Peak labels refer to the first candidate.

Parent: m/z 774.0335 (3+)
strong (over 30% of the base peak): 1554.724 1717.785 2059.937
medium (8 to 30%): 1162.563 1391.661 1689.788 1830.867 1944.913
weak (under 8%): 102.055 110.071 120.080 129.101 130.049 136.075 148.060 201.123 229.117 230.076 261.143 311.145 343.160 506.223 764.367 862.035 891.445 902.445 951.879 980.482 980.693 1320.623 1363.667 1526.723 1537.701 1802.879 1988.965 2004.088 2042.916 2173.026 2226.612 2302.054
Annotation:
148.060 y1 +E
261.143 y2 +L
1162.563 b9
1320.623 b11 +SA
1391.661 b12 +A
1554.724 b13 +Y
1717.785 b14 +Y
1830.867 b15 +L
1944.913 b16 +N
2059.937 b17 +D
2173.026 b18 +L
130.049 y1-H2O
1537.701 b13-NH3
2042.916 b17-NH3
1363.667 a12
1526.723 a13
1689.788 a14
1802.879 a15
201.123 int DL-CO
229.117 int DL
230.076 int ND
343.160 int LND
506.223 int YLND
102.055 imm. E
136.075 imm. Y
Sequence: RSREYQLNDSAAYYLNDLE - confident, 99%
PTMs: none
Calculated mass: 2319.0768 Da
Precursor mass error: +0.8 ppm
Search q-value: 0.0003
Measured neutral mass: 2319.079 Da

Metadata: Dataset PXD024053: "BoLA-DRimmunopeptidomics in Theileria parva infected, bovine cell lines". Sampled organism(s): Bos taurus. Immunopeptidomics of Theileria parva-infected bovine lymphocyte cell lines with defined BoLA genotypes, to identify parasite peptides presented by BoLA-I and BoLA-DR as candidate T-cell antigens. These runs hold BoLA-DR (ILA-21) eluted peptides from individual cell lines, split into pooled odd and even HPLC fractions. Protease digestion: not performed.